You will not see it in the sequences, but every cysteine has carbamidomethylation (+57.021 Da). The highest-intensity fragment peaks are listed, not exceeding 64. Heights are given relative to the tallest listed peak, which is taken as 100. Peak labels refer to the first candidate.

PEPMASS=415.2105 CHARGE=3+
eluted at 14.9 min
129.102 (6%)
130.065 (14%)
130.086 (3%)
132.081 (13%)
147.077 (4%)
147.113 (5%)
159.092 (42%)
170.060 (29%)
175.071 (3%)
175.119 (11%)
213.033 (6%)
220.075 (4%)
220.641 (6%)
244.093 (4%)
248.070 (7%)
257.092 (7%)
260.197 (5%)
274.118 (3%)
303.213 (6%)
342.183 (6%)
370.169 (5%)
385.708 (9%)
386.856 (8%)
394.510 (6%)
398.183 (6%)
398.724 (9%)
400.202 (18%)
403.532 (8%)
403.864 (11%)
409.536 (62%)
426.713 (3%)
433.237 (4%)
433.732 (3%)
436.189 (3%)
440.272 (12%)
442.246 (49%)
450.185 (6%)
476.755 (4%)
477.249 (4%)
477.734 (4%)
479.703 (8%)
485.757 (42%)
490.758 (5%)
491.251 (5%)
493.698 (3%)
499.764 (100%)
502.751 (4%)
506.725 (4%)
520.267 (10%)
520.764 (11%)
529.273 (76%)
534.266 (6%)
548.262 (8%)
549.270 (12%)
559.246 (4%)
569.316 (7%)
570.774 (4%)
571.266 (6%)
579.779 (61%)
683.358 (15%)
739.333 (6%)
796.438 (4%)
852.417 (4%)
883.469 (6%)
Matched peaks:
147.077,internal-SS-28
159.092,imm(W)
175.071,internal-SS
175.119,y1
220.641,y3(2+)
244.093,internal-NE
274.118,b2
303.213,y2
342.183,y5(2+)
398.724,y6(2+)
409.536,precursor-17(3+)
433.237,y7-18(2+)
440.272,y3
476.755,y8-18(2+)
485.757,y8(2+)
520.267,y9-18(2+)
520.764,y9-17(2+)
529.273,y9(2+)
569.316,y4
683.358,y5
796.438,y6
883.469,y7
Match: WSSSLNEHKR (0.99)
Elemental formula: C53H82N18O17
Stretches of unproven order: none

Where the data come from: Recorded for this sample: run type: standard. Peptides were fragmented with HCD. The peptides are synthetic standards.